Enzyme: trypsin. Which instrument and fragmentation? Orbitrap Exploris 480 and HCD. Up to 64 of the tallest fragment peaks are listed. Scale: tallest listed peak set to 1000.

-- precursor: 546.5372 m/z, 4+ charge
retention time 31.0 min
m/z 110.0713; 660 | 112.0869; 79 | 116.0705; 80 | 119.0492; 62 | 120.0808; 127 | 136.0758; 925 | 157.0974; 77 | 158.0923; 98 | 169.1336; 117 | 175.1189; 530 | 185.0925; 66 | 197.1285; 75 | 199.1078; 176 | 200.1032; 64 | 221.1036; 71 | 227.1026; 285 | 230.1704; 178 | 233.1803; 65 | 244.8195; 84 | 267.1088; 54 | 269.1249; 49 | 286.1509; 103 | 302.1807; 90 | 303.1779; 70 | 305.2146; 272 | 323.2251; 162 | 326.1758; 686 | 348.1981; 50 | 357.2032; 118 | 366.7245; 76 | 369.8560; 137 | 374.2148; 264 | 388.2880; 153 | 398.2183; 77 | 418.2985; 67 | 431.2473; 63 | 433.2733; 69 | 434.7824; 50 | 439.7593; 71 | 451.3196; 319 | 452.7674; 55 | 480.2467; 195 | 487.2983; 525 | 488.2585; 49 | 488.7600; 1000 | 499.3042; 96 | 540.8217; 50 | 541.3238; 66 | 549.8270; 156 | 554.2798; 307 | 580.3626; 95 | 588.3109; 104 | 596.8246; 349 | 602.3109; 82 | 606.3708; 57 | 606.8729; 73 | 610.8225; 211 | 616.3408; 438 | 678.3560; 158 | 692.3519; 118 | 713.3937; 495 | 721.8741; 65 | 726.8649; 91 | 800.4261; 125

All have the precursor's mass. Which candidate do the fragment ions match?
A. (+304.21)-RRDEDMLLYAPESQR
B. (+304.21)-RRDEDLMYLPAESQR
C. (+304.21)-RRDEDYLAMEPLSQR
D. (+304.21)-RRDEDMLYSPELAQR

Answer: D ((+304.21)-RRDEDMLYSPELAQR). In terms of matched b and y ions, the counts are 10 for A, 10 for B, 7 for C and 17 for D.

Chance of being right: 99%
Identified fragments: {"112.0869": "R-NH3 immonium", "136.0758": "Y immonium", "157.0974": "internal SP-CO", "158.0923": "y(1)-NH3", "175.1189": "y(1)", "185.0925": "internal SP", "199.1078": "internal PE-CO", "200.1032": "internal AQ", "227.1026": "internal PE", "244.8195": "b(3)+++", "286.1509": "y(2)-NH3", "303.1779": "y(2)", "305.2146": "cleaved tag", "326.1758": "b(5)+++", "348.1981": "y(6)-H2O++", "357.2032": "y(6)++", "366.7245": "b(3)++", "369.8560": "b(6)+++", "374.2148": "y(3)", "431.2473": "b(4)++", "480.2467": "b(5)-NH3++", "487.2983": "y(4)", "488.7600": "b(5)++", "554.2798": "b(6)++", "602.3109": "b(7)-NH3++", "610.8225": "b(7)++", "616.3408": "y(5)", "692.3519": "b(8)++", "713.3937": "y(6)", "726.8649": "b(9)-H2O++", "800.4261": "y(7)"}